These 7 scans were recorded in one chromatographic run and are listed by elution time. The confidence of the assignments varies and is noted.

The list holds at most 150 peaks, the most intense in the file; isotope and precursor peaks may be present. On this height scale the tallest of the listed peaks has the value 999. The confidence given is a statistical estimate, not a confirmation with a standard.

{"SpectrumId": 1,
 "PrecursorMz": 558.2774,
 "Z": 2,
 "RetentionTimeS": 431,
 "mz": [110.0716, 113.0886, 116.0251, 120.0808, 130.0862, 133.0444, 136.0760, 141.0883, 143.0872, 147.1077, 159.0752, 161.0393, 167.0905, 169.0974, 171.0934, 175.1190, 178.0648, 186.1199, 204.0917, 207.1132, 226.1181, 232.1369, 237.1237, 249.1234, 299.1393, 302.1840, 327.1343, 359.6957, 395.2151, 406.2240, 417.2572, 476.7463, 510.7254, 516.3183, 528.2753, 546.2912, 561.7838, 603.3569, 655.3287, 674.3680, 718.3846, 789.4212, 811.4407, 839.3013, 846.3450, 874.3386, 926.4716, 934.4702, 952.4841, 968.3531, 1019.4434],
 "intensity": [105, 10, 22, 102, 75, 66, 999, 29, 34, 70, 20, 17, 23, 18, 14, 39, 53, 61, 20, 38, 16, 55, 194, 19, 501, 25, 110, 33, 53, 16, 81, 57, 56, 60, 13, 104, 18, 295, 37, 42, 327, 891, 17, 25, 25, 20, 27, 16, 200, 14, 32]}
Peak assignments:
175.1190,y1+
417.2572,y3+
603.3569,y5+
302.1840,y5++
718.3846,y6+
359.6957,y6++
789.4212,y7+
395.2151,y7++
952.4841,y8+
476.7463,y8++
327.1343,b2+
934.4702,y8-H2O+
299.1393,a2+
136.0760,imm Y
Candidate: YYADSVK(+57.02)GR - favoured

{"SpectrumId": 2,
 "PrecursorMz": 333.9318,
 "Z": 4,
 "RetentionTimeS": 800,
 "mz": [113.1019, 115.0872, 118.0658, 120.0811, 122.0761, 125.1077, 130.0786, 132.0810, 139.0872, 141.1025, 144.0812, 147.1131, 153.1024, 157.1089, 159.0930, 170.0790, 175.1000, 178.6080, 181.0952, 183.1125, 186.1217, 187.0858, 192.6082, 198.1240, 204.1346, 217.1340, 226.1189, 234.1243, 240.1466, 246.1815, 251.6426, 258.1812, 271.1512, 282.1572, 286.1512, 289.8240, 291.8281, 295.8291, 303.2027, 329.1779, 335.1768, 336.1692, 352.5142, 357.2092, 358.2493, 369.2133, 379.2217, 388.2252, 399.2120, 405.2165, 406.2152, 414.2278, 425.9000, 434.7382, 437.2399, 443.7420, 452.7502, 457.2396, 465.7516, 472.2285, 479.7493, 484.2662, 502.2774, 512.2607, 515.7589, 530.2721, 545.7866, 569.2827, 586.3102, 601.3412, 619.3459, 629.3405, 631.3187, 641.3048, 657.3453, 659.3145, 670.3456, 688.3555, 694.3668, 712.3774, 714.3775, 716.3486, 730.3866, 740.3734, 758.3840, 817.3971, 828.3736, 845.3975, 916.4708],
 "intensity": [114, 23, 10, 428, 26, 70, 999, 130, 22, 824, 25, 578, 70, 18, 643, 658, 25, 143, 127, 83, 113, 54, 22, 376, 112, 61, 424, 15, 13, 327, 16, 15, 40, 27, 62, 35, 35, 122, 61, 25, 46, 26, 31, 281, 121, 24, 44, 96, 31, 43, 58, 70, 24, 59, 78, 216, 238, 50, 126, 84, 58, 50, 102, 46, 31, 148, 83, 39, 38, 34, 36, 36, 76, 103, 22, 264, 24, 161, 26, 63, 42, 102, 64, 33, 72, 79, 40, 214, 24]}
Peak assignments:
147.1131,y1+
246.1815,y2+
619.3459,y5+
388.2252,y6++
452.7502,y7++
545.7866,y8++
425.9000,y9+++
122.0761,b2++
406.2152,b6++
479.7493,b7++
601.3412,y5-H2O+
379.2217,y6-H2O++
443.7420,y7-H2O++
629.3405,y9-H2O++
226.1189,b2-NH3+
472.2285,internal WER
530.2721,internal ERPF
569.2827,internal WERP
657.3453,internal K(+57.02)WER
120.0811,imm F
159.0930,imm W
Candidate: GK(+57.02)WERPFEVK - uncertain / (+57.02)-GKWERPFEVK - outside chance
The doubt is over which residue is modified.

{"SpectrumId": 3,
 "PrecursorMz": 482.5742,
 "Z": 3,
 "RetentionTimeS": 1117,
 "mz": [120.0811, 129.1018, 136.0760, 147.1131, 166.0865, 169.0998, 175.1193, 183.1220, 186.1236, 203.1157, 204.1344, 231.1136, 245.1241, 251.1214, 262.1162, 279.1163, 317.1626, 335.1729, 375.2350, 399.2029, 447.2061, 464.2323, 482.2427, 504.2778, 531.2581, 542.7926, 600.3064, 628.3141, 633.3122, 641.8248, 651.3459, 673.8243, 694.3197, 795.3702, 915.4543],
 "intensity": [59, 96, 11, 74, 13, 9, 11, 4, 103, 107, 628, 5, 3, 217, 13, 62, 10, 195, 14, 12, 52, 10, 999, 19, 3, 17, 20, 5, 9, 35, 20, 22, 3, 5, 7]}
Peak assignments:
175.1193,y1+
375.2350,y3+
504.2778,y4+
651.3459,y5+
915.4543,y7+
673.8243,y10++
231.1136,b2+
531.2581,b4+
694.3197,b5+
795.3702,b6+
245.1241,y2-NH3+
120.0811,imm F
136.0760,imm Y
Candidate: VMDK(+57.02)YTFELSR - outside chance / VMD(+57.02)KYTFELSR - outside chance
The doubt is over which residue is modified.

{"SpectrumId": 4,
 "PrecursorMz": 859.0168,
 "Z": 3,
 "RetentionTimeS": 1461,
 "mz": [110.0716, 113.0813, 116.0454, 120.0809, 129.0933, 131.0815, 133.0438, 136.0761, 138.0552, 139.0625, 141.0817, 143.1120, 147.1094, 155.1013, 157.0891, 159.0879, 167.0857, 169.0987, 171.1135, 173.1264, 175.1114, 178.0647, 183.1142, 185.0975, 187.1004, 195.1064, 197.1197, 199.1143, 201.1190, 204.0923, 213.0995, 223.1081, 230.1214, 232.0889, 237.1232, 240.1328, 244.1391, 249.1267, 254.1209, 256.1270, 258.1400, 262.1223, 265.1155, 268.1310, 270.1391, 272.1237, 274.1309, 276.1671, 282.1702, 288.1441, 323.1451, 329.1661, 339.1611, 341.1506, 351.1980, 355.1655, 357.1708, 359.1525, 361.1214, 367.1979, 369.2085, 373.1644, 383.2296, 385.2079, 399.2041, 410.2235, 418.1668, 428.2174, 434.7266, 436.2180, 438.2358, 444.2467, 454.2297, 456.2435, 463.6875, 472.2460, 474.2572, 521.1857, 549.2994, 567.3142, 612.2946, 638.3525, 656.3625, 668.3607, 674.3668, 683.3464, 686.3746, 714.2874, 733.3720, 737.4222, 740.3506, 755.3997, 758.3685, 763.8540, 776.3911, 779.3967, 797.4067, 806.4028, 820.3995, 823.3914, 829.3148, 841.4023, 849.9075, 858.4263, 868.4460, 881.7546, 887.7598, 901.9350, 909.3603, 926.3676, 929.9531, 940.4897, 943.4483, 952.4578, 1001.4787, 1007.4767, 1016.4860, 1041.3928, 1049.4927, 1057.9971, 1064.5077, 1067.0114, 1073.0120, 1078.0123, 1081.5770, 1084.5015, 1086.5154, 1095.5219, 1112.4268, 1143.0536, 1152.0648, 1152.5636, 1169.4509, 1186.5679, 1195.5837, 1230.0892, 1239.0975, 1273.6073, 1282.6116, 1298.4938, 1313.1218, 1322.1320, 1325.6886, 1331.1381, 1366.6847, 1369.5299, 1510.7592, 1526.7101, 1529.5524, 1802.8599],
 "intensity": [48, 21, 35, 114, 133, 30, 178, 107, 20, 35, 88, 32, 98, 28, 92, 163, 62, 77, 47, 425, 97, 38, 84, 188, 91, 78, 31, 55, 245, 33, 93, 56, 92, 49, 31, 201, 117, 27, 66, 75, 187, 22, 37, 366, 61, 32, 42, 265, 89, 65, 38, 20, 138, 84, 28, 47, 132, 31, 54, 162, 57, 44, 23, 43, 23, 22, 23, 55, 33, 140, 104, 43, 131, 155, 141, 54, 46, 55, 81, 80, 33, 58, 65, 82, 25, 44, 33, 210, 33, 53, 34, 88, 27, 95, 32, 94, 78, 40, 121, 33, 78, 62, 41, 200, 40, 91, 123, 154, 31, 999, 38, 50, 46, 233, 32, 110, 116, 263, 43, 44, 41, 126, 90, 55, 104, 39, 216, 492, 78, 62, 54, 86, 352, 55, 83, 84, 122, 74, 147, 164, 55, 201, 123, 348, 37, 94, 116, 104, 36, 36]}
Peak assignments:
276.1671,y2+
714.2874,y5+
829.3148,y6+
926.3676,y7+
463.6875,y7++
1041.3928,y8+
1112.4268,y9+
1169.4509,y10+
1298.4938,y11+
1369.5299,y12+
1529.5524,y13+
385.2079,b3+
686.3746,b6+
268.1310,b2-H2O+
367.1979,b3-H2O+
454.2297,b4-H2O+
567.3142,b5-H2O+
668.3607,b6-H2O+
797.4067,b7-H2O+
868.4460,b8-H2O+
133.0438,imm C(cam)
136.0761,imm Y
Candidate: E(+57.02)VVSLTEAC(+57.02)C(+57.02)AEGADPDC(+57.02)YDTR - outside chance / (+57.02)-EVVSLTEAC(+57.02)C(+57.02)AEGADPDC(+57.02)YDTR - outside chance
The doubt is over which residue is modified.

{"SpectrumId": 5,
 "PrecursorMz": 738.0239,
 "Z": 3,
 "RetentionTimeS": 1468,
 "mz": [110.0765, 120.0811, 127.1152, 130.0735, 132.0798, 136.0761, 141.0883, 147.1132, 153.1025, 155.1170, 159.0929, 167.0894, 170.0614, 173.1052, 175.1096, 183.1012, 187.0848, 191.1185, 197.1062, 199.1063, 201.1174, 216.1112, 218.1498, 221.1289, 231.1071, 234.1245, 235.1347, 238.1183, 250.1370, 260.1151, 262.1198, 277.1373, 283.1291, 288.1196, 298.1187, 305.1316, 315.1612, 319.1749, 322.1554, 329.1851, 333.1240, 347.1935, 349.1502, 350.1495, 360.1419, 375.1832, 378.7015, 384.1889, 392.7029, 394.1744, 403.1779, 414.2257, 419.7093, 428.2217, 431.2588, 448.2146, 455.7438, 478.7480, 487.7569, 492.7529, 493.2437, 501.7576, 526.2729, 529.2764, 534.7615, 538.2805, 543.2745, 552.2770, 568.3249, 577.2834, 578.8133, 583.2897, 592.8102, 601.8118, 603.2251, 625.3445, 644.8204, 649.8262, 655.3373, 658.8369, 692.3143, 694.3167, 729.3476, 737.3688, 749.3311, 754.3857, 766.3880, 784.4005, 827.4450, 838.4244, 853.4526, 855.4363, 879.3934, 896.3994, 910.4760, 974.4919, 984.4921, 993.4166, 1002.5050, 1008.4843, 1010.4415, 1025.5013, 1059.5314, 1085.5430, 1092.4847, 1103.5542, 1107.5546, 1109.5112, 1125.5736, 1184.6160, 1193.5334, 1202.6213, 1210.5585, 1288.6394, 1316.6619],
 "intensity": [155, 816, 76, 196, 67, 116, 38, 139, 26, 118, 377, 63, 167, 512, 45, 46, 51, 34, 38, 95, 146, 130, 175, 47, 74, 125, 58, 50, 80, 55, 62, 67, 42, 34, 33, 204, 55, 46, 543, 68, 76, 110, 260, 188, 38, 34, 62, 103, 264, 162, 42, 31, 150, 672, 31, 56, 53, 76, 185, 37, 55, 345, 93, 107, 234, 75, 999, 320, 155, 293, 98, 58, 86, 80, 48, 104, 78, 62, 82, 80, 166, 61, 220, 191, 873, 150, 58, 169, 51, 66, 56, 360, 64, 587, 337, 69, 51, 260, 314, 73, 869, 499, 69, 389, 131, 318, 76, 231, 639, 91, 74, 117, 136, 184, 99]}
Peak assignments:
147.1132,y1+
218.1498,y2+
347.1935,y3+
577.2834,y5+
692.3143,y6+
749.3311,y7+
896.3994,y8+
1010.4415,y9+
1109.5112,y10+
1210.5585,y11+
155.1170,b1+
568.3249,b4+
784.4005,b6+
392.7029,b6++
855.4363,b7+
428.2217,b7++
1002.5050,b8+
501.7576,b8++
1103.5542,b9+
552.2770,b9++
1202.6213,b10+
601.8118,b10++
1316.6619,b11+
658.8369,b11++
329.1851,y3-H2O+
993.4166,y9-NH3+
1092.4847,y10-NH3+
1193.5334,y11-NH3+
319.1749,b5-H2O++
766.3880,b6-H2O+
384.1889,b6-NH3++
419.7093,b7-NH3++
984.4921,b8-H2O+
492.7529,b8-H2O++
493.2437,b8-NH3++
1085.5430,b9-H2O+
543.2745,b9-H2O++
1184.6160,b10-H2O+
592.8102,b10-H2O++
649.8262,b11-H2O++
827.4450,a7+
234.1245,internal NF-CO
262.1198,internal NF
288.1196,internal SEA
360.1419,internal TEE
120.0811,imm F
136.0761,imm Y
Candidate: (+26.02)-KLYHSEAFTVNFGDTEEAK - probable
Matched intensity: 56% | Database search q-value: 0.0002 | From protein: Alpha-1-antitrypsin (SERPINA1, P01009) | Residues: 160-178 | Residues the ladder does not order: L2-H4, S5-E6, T15-E16

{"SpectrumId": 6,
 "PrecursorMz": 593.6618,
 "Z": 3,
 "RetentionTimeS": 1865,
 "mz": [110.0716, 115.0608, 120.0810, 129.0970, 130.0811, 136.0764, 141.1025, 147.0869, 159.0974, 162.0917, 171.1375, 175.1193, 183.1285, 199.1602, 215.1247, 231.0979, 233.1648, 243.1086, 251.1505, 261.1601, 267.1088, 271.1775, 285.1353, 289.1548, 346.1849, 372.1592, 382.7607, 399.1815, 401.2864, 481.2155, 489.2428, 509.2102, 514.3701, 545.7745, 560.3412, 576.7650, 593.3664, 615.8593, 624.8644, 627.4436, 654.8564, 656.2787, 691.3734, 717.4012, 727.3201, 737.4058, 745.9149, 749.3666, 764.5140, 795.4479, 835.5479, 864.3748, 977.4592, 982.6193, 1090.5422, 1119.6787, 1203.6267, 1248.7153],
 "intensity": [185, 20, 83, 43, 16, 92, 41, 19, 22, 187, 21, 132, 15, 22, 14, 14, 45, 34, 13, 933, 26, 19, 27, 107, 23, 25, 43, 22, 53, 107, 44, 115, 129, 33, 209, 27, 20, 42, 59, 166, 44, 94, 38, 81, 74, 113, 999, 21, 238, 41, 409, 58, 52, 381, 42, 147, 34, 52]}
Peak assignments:
175.1193,y1+
401.2864,y3+
514.3701,y4+
764.5140,y6+
382.7607,y6++
835.5479,y7+
982.6193,y8+
1119.6787,y9+
560.3412,y9++
1248.7153,y10+
624.8644,y10++
717.4012,y12++
745.9149,y13++
795.4479,y14++
289.1548,b2+
399.1815,b7++
576.7650,b10++
271.1775,y2-NH3+
615.8593,y10-H2O++
737.4058,y13-NH3++
162.0917,a1+
261.1601,a2+
243.1086,internal GGQ
251.1505,internal HL
267.1088,internal EH
285.1353,internal HF
110.0716,imm H
120.0810,imm F
136.0764,imm Y
Candidate: (+26.02)-YVGGQEHFAHLLILR - probable
Matched intensity: 79% | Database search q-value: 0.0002 | From protein: Alpha-1-acid glycoprotein 1 (ORM1, P02763) | Residues: 109-123 | Residues the ladder does not order: G4-Q5

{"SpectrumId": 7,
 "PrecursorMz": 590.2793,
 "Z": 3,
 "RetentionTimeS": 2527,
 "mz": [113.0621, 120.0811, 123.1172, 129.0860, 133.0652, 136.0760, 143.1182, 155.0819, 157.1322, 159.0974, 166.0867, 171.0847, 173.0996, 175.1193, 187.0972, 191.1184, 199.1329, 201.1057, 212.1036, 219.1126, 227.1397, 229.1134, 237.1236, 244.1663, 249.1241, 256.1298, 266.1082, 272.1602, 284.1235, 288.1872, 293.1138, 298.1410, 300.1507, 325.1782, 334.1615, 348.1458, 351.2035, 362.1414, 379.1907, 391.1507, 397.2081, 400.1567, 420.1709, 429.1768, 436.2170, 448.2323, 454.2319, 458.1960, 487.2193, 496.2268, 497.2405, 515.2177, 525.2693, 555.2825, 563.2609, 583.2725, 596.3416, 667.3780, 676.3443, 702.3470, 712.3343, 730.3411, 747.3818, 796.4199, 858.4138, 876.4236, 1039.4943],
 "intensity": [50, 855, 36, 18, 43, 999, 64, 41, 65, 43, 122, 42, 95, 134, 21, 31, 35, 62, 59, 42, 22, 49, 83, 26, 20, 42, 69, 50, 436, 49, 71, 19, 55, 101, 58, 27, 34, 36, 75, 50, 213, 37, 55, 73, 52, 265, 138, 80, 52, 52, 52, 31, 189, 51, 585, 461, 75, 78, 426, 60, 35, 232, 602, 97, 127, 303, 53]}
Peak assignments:
175.1193,y1+
448.2323,y3+
563.2609,y4+
676.3443,y5+
747.3818,y6+
876.4236,y7+
1039.4943,y8+
284.1235,b2+
397.2081,b3+
454.2319,b4+
583.2725,b5+
730.3411,b6+
858.4138,y7-H2O+
436.2170,b4-H2O+
712.3343,b6-H2O+
256.1298,a2+
702.3470,a6+
293.1138,internal YE
120.0811,imm F
136.0760,imm Y
Candidate: (+26.02)-EQLGEFYEALDC(+57.02)LR - probable
Matched intensity: 70% | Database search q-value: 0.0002 | From protein: Alpha-1-acid glycoprotein 1 (ORM1, P02763) | Residues: 154-167 | Residues the ladder does not order: E1-Q2, C12-L13

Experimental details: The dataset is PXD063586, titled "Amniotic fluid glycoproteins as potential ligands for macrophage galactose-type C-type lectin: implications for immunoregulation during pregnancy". This one is from Homo sapiens. The study tests whether human amniotic fluid glycoproteins bind the macrophage galactose-type C-type lectin (MGL, CLEC10A), a possible immunoregulatory route during pregnancy. Amniotic fluid proteins were isolated by MGL pull-down and by the GalNAc-binding lectins WFL and VVL, and identified by LC-MS/MS. MGL-isolated proteins were also separated by gel into fractions. Experimental condition: material: amniotic fluid. Enzymatic digestion was performed using trypsin. Acquisition instrument: Orbitrap Exploris 480.